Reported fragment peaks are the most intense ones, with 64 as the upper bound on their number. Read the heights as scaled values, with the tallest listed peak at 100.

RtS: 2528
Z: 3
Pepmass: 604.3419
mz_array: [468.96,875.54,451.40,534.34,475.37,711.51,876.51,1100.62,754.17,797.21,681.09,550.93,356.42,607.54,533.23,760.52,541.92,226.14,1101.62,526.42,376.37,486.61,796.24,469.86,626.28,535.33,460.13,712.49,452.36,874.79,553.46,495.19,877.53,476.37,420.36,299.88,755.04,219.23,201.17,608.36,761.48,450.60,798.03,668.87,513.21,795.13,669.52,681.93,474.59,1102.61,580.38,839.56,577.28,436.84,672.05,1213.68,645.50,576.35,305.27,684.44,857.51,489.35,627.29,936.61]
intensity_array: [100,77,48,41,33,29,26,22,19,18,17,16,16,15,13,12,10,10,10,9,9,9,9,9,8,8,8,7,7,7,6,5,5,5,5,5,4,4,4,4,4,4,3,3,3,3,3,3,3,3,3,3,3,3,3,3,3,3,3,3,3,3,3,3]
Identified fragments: 226.14 [y1 2+], 299.88 [y2 2+], 356.42 [y3 2+], 376.37 [b1], 420.36 [y4 2+], 451.40 [y1], 452.36 [y1 13C], 468.96 [y5 2+], 475.37 [b2], 476.37 [b2 13C], 486.61 [b7 2+], 526.42 [y6 2+], 541.92 [b8-H2O 2+], 550.93 [b8 2+], 580.38 [y2-H2O], 607.54 [b9 2+], 645.50 [b4], 668.87 [y9 2+], 672.05 [b10-H2O 2+], 681.09 [b10 2+], 711.51 [y3], 712.49 [y3 13C], 760.52 [b5], 761.48 [b5 13C], 839.56 [y4], 857.51 [b6-H2O], 875.54 [b6], 876.51 [b6 13C], 936.61 [y5], 1100.62 [b8], 1101.62 [b8 13C], 1213.68 [b9]
Interpretation: [+304.2054]-AVLGDDPQLM[+15.9949]K[+304.2054]
Posterior probability: 99%
Molecular formula: C65[13C]14H135N19[15N]2O24S
Calculated monoisotopic mass: 1810.0120 Da
Precursor mass error: -4.5 ppm
Bond coverage: 9 of 10
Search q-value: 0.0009
Neutral mass: 1810.004 Da
Stretches of unproven order: L3-G4

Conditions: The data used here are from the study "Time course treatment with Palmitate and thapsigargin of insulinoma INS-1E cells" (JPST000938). Sample: Rattus rattus. Experimental condition: material: INS-1E insulinoma cells; strain: INS-1E. The digest was prepared with trypsin. Recorded with CID fragmentation (instrument: LTQ Orbitrap Velos). Fragment masses are of low resolution, good to about 0.5 m/z.